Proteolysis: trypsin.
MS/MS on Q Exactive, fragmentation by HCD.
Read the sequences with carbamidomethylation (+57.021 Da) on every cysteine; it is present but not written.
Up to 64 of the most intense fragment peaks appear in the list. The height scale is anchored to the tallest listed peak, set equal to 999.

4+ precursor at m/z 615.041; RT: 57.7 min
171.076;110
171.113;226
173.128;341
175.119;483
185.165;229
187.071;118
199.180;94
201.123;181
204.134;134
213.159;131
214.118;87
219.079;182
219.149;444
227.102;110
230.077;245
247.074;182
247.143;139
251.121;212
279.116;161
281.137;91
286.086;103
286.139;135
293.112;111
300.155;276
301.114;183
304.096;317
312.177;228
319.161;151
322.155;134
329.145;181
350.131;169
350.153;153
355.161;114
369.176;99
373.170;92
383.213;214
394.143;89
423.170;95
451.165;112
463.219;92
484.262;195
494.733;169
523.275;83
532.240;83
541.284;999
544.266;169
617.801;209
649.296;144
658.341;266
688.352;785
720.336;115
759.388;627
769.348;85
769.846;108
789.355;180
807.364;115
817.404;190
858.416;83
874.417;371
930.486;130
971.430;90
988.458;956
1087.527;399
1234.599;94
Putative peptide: LGEYWASLGDMFVNDAFGTAHR - near certain
Modifications: none | Explained intensity: 82% | Bonds covered: 18 of 21 | Neutral mass: 2456.135 Da
Peak assignments: 171.113 -> b2, 173.128 -> internal SL-CO, 175.119 -> y1, 187.071 -> internal GE, 201.123 -> internal SL, 214.118 -> internal VN, 219.079 -> internal DM-CO, 219.149 -> internal FV-CO, 230.077 -> internal ND, 247.074 -> internal DM, 247.143 -> internal FV, 251.121 -> internal MF-CO, 279.116 -> internal MF, 286.139 -> internal LGD, 293.112 -> internal EY, 300.155 -> b3, 301.114 -> internal NDA, 304.096 -> internal GDM, 312.177 -> y2, 329.145 -> internal VND, 350.131 -> internal GEY, 373.170 -> internal SLGD, 383.213 -> y3, 394.143 -> internal DMF, 451.165 -> internal GDMF, 463.219 -> b4, 484.262 -> y4, 494.733 -> y9²⁺, 523.275 -> y5-H2O, 541.284 -> y5, 544.266 -> y10²⁺, 617.801 -> y11²⁺, 649.296 -> b5, 688.352 -> y6, 720.336 -> b6, 759.388 -> y7, 769.348 -> y14²⁺, 769.846 -> y14²⁺ iso1, 789.355 -> b7-H2O, 807.364 -> b7, 874.417 -> y8, 971.430 -> y9-NH3, 988.458 -> y9, 1087.527 -> y10, 1234.599 -> y11